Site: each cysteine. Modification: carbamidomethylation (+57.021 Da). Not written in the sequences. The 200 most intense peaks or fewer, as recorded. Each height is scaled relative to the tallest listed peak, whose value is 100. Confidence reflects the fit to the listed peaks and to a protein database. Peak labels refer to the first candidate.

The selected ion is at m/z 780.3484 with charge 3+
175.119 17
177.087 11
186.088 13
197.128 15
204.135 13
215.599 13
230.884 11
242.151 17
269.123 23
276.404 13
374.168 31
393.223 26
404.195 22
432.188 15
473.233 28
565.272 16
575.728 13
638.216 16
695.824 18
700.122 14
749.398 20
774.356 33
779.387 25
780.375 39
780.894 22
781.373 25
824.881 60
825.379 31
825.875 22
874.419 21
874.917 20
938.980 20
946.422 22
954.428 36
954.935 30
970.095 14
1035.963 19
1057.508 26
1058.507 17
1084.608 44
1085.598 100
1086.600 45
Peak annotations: 175.119 (y1 +R), 393.223 (y3 +AF), 565.272 (y5 +GD), 749.398 (y7 +AI), 1057.508 (y10 +GNH), 774.356 (y15^2), 824.881 (y16^2 +T), 874.419 (y17^2 +V), 954.428 (y18^2 +C), 1035.963 (y19^2 +Y), 269.123 (b3 +GPN), 432.188 (b4 +Y), 404.195 (a4), 242.151 (internal AIG), 825.379 (y16^2 13C), 825.875 (y16^2 13C2), 874.917 (y17^2 13C), 954.935 (y18^2 13C), 1058.507 (y10 13C)
Hits:
1. GPNYCVTSACATGNHAIGDAFR (0.90)
Modified residues: only the fixed ones; Molecular formula: C97H147N31O33S2; Calculated monoisotopic mass: 2338.0219 Da; Precursor error: +0.6 ppm; Backbone bonds with an ion: 10 of 21; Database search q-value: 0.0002

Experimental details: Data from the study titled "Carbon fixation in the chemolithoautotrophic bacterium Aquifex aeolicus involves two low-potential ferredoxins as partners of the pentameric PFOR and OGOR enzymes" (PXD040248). The sample comes from Aquifex aeolicus. Experimental condition: strain: VF5; material: cells; medium: SME mineral medium with H2/CO2 and thiosulfate; time: late exponential phase; extract: soluble fraction. The protease here was trypsin. Fragment spectra were generated by HCD and measured on Q Exactive.